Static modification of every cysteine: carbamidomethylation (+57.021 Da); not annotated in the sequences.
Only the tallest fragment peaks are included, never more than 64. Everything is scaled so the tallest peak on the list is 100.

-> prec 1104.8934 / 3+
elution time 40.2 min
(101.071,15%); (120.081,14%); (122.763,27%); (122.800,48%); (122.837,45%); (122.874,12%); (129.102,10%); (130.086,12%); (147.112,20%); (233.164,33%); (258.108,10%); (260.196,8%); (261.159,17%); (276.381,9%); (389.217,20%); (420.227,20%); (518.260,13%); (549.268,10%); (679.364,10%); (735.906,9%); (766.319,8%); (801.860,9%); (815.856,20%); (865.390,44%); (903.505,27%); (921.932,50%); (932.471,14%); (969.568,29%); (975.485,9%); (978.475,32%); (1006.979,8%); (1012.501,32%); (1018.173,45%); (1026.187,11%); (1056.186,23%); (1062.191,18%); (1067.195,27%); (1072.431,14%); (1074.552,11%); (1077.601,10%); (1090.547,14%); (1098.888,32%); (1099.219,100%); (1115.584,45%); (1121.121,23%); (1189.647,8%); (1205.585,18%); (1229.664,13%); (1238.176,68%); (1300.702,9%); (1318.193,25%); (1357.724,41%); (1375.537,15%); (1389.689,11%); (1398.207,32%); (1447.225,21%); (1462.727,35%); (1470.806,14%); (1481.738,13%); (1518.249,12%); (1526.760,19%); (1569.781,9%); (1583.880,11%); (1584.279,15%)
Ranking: {"LFQECCPHSTDRVVLIGGKPDRVVECIK": "99%"}
Mods: only the fixed ones | Formula: C142H234N42O43S3 | Monoisotopic mass: 3311.6577 Da | Explained intensity: 78% | Cleavages seen: 22 of 27 | Protein's organism: Homo sapiens | Order not fixed by the main ion series: T10-D11, G18-K19, P20-D21, R22-V24
Annotation: 147.112 [y1], 260.196 [y2], 420.227 [y3], 549.268 [y4], 903.505 [y7], 1115.584 [y9], 1300.702 [y11], 1357.724 [y12], 679.364 [y12++], 1470.806 [y13], 735.906 [y13++], 1583.880 [y14], 969.568 [y17++], 1077.601 [y19++], 1121.121 [y20++], 1189.647 [y21++], 1238.176 [y22++], 1318.193 [y23++], 1398.207 [y24++], 1462.727 [y25++], 975.485 [y25+++], 1526.760 [y26++], 1018.173 [y26+++], 1067.195 [y27+++], 261.159 [b2], 389.217 [b3], 518.260 [b4], 1072.431 [b8], 1375.537 [b11], 766.319 [b12++], 815.856 [b13++], 865.390 [b14++], 921.932 [b15++], 978.475 [b16++], 1006.979 [b17++], 1205.585 [b21++], 1447.225 [b25++], 129.102 [y1-H2O], 130.086 [y1-NH3], 1229.664 [y22-NH3++], 1389.689 [y24-NH3++], 1090.547 [b19-H2O++], 233.164 [a2], 1098.888 [precursor-H2O+++], 1099.219 [precursor-NH3+++], 258.108 [int. QE], 101.071 [immonium Q], 120.081 [immonium F]

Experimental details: The specimen is from Homo sapiens. Experimental condition: material: right atrium biopsy; clinical group: mitral valve regurgitation; fraction: 4. Protease: trypsin. Spectra were recorded on Q Exactive using HCD fragmentation.